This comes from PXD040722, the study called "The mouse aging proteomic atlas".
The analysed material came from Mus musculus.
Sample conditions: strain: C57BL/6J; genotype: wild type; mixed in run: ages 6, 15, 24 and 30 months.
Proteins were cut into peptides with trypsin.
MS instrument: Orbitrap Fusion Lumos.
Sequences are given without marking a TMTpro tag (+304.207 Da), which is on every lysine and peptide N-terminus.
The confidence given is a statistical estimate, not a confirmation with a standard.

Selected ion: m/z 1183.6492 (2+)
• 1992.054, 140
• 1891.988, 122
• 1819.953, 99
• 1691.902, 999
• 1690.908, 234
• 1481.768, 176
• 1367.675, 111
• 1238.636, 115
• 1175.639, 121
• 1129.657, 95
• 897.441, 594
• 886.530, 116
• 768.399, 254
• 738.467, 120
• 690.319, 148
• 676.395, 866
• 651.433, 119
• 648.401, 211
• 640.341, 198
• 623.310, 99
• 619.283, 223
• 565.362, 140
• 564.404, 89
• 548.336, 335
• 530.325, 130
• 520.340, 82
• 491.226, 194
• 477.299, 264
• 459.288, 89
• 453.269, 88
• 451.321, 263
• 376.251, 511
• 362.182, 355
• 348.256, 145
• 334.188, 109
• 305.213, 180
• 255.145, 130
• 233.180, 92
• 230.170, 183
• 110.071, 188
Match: ATAQPIIEILDEQPSPSPR - 99%
PTMs: only the fixed ones | Molecular formula: C98[13C]7H173N25[15N]2O34 | Explained intensity: 54% | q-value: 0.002 | Organism: Mus musculus | Order not fixed by the main ion series: P5-I6, I9-D11, P14-R19
Fragment assignments:
- y6, 640.341
- y7, 768.399
- y8, 897.441
- y11, 1238.636
- y12, 1367.675
- y15, 1690.908
- b1, 376.251
- b2, 477.299
- b3, 548.336
- b4, 676.395
- b6, 886.530
- y2-NH3, 255.145
- y6-NH3, 623.310
- b2-H2O, 459.288
- b3-H2O, 530.325
- a1, 348.256
- a3, 520.340
- a4, 648.401
- PIIE internal, 453.269
- intact tag, 305.213